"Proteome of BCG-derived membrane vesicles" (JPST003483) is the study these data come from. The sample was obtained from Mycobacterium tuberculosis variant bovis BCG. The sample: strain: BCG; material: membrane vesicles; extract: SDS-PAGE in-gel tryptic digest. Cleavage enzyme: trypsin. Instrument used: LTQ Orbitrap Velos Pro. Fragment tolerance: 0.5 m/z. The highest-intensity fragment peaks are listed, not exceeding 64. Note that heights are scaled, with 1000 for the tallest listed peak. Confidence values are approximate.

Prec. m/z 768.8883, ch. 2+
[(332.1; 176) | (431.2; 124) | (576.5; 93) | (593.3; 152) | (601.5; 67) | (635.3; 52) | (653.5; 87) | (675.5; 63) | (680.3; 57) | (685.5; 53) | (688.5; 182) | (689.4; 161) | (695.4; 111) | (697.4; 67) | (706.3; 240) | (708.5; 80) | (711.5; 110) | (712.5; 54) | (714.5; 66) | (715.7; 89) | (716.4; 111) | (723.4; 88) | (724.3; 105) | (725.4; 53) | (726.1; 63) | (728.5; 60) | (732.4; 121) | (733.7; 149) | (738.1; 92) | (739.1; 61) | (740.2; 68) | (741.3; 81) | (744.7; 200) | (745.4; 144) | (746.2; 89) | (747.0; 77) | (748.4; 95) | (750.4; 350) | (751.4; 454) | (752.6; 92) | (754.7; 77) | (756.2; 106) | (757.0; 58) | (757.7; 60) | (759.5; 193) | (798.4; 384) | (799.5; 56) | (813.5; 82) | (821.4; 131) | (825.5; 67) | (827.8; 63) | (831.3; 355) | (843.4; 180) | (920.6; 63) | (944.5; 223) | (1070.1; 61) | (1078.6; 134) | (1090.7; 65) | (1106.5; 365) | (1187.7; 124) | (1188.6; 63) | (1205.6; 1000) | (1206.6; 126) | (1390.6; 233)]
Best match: FAFNLLDDGLVGQQ [firm]
Modified residues: none
Matched intensity: 42%
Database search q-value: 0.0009
Taxon: Mycobacterium tuberculosis
Interpreted peaks:
y3 +GQQ	332.1
y4 +V	431.2
y6 +GL	601.5
y7 +D	716.4
y8 +D	831.3
y9 +L	944.5
b5	593.3
b6 +L	706.3
b7 +D	821.4
b10 +DGL	1106.5
b11 +V	1205.6
b13 +GQ	1390.6
b6-H2O	688.5
b11-H2O	1187.7
a10	1078.6
b11 isotope	1206.6